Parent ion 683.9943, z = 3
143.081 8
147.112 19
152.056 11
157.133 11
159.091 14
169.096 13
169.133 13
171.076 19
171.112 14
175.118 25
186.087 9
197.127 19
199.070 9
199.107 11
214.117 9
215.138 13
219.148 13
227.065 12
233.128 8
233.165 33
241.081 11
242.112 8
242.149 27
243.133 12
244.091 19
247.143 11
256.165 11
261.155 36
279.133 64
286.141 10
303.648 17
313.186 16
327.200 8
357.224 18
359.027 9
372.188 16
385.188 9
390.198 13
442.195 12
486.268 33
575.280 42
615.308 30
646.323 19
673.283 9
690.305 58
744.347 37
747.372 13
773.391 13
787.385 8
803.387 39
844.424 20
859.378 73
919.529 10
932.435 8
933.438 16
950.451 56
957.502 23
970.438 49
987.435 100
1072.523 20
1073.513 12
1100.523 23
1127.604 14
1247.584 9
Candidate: RTVEEEDQIFLDGQENK - firm
Modifications: none | Formula: C86H136N24O34 | Theoretical neutral mass: 2048.9651 Da | Precursor mass error: -2.0 ppm | Share of listed intensity explained: 59%
Peak identities: 147.112 y(1); 186.087 internal GQ; 242.149 internal QI; 244.091 internal DQ; 261.155 y(2); 279.133 y(5)-H2O^2; 286.141 internal LDG; 357.224 b(3); 372.188 y(3)-H2O; 390.198 y(3); 486.268 b(4); 575.280 y(5); 615.308 b(5); 673.283 y(6)-NH3; 690.305 y(6); 744.347 b(6); 803.387 y(7); 859.378 b(7); 932.435 y(8)-H2O; 933.438 y(8)-NH3; 950.451 y(8); 987.435 b(8); 1072.523 a(9); 1100.523 b(9); 1247.584 b(10)

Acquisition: Species in the dataset: Caenorhabditis elegans and Homo sapiens. Protein digestion was performed with trypsin. Instrument: Q Exactive HF (fragmentation by HCD).